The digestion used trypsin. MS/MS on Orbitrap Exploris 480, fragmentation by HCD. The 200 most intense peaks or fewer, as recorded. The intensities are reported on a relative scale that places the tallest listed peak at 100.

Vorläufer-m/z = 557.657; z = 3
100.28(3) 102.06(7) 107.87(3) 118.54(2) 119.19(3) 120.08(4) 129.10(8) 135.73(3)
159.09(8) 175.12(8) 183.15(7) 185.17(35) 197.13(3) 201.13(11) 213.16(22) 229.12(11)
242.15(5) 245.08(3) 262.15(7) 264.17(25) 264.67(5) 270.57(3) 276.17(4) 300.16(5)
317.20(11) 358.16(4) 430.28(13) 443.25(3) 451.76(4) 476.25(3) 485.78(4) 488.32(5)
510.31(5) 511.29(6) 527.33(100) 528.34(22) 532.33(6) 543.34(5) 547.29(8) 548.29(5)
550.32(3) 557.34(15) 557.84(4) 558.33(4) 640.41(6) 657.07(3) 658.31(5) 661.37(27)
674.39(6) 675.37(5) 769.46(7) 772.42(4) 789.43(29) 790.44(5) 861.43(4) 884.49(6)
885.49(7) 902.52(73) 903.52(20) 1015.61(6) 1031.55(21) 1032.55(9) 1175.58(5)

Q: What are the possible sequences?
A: FKVLGELDELPLAAR
Confidence: 0.99
Alternatives: none found

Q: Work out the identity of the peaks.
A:
| m/z | ion |
|---|---|
| 102.06 | imm. E |
| 120.08 | imm. F |
| 175.12 | y1+ |
| 264.17 | y5++ |
| 264.67 | y5++ isotope |
| 276.17 | b2+ |
| 300.16 | int(LGE) |
| 317.20 | y3+ |
| 358.16 | int(ELD) |
| 430.28 | y4+ |
| 443.25 | b8-NH3++ |
| 451.76 | b8++ |
| 488.32 | b4+ |
| 510.31 | y5-NH3+ |
| 527.33 | y5+ |
| 528.34 | y5+ isotope |
| 640.41 | y6+ |
| 674.39 | b6+ |
| 769.46 | y7+ |
| 884.49 | y8+ |
| 885.49 | b8-NH3+ |
| 902.52 | b8+ |
| 903.52 | b8+ isotope |
| 1031.55 | b9+ |
| 1032.55 | b9+ isotope |

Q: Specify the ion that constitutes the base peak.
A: m/z 527.33 is due to y5+, that is, the last 5 residues (PLAAR), charge 1+.